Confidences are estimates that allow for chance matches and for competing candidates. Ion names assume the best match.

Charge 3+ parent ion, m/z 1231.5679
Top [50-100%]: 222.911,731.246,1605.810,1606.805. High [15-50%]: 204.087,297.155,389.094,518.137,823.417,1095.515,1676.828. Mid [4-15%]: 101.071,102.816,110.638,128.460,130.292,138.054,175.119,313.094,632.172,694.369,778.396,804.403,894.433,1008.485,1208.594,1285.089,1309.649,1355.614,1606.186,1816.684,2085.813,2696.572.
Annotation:
y1 +R 175.119
y5 694.369
y6 +E 823.417
y7 +A 894.433
y8 +N 1008.485
y9 +S 1095.515
y10 +L 1208.594
y11 +T 1309.649
y14 +PAQ 1605.810
y15 +A 1676.828
b3-NH3 389.094
b4-NH3 518.137
b5-NH3 632.172
b6-NH3 731.246
int PAQ 297.155
imm(Q) 101.071
y14 isotope 1606.805
Proposed peptide: C(+57.02)NMENVDAMGVHTGDSVVVAPAQTLSNAEFQMLR with an M+1 precursor, 0.60; C(+57.02)NMEN(+0.98)VDAMGVHTGDSVVVAPAQTLSNAEFQMLR, 0.20; C(+57.02)N(+0.98)MENVDAMGVHTGDSVVVAPAQTLSNAEFQMLR, 0.10
Protein: Carbamoyl-phosphate synthase [ammonia], mitochondrial (CPS1, P31327) | Residues: 648-681 | Taxon: Homo sapiens

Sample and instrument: The specimen is from Homo sapiens. Recorded for this sample: material: liver tissue; method: LC-MS/MS, Q Exactive HF. How were the ions fragmented? By HCD.